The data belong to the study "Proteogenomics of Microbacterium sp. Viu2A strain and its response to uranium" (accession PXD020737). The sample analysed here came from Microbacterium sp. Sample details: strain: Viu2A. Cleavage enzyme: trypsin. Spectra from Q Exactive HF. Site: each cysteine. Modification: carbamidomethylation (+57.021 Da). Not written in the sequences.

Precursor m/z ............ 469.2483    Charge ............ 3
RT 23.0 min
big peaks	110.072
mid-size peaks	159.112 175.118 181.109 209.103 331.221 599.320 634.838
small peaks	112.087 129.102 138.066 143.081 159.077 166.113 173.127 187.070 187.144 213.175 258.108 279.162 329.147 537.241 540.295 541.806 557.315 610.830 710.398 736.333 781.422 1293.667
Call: HADAAAAAGLPERR
Confidence: confident, 99%
Next best: -
Elemental formula: C58H96N22O19; Calculated monoisotopic mass: 1404.7222 Da; Share of listed intensity explained: 81%; Backbone bonds with an ion: 8 of 13; Measured neutral mass: 1404.723 Da; Order not shown by the fragments: A7-G9, P11-E12
Peak labels:
mz,ion
110.07,H immonium
112.09,R-NH3 immonium
143.08,internal-AA
159.08,internal-AD-CO
166.11,y2++
175.12,y1
181.11,a2
187.07,internal-AD
209.10,b2
258.11,internal-ADA
279.16,y4++
329.15,internal-ADAA
331.22,y2
537.24,b6
541.81,y11++
557.32,y4
599.32,y12++
634.84,y13++
710.40,y6-NH3
736.33,b9